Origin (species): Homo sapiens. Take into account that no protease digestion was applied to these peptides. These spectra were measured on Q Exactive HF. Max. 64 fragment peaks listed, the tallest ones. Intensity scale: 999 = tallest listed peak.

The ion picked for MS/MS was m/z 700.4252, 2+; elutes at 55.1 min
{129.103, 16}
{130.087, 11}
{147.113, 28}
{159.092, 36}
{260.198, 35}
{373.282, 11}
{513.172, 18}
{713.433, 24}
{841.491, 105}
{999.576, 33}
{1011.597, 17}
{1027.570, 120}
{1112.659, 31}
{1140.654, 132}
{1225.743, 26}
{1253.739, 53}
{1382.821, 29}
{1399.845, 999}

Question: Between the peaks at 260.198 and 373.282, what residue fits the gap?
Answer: Gap of 113.084 observed, consistent with residue mass 113.084 for leucine or isoleucine (L/I).

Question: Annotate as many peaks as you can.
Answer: 129.103 y1-18 | 130.087 y1-17 | 147.113 y1 | 159.092 imm. W | 260.198 y2 | 373.282 y3 | 713.433 b6 | 841.491 b7 | 999.576 a8 | 1027.570 b8 | 1112.659 y9-18 | 1140.654 b9 | 1225.743 y10-18 | 1253.739 b10 | 1399.845 p

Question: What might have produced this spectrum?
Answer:
- RLITTQQWLIK: very high

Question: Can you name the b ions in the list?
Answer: b6, b7, b8, b9 and b10.

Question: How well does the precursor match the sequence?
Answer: A theoretical m/z of 700.4246 puts the error at +0.8 ppm.

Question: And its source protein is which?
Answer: ATP synthase F(0) complex subunit a (MT-ATP6, P00846), residues 41 to 51.

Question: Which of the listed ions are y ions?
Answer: y1, y2 and y3.